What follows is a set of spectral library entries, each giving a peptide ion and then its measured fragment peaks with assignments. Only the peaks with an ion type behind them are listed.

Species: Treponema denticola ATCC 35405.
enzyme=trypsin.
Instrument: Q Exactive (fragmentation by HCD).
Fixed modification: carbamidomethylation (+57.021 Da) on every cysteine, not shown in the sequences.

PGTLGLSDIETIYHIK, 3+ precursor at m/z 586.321
127.087;9 [a2]
129.102;99 [y1-H2O]
130.086;38 [y1-NH3]
136.076;100 [immonium Y]
147.113;51 [y1]
155.082;24 [b2]
228.135;12 [a3]
238.119;26 [b3-H2O]
240.135;12 [int. GLS-H2O]
256.130;29 [b3]
258.145;15 [int. GLS]
260.197;23 [y2]
351.204;11 [b4-H2O]
358.161;15 [int. DIE]
397.257;31 [y3]
408.226;25 [b5-H2O]
414.214;34 [int. IYH]
426.236;23 [b5]
511.326;13 [a6]
515.263;17 [int. TIYH]
521.308;11 [b6-H2O]
539.318;15 [b6]
560.321;32 [y4]
673.404;10 [y5]
723.369;15 [b8-H2O]
741.378;42 [b8]
774.453;21 [y6]
885.485;9 [y7-H2O]
903.493;20 [y7]
Confidence in the match: almost certain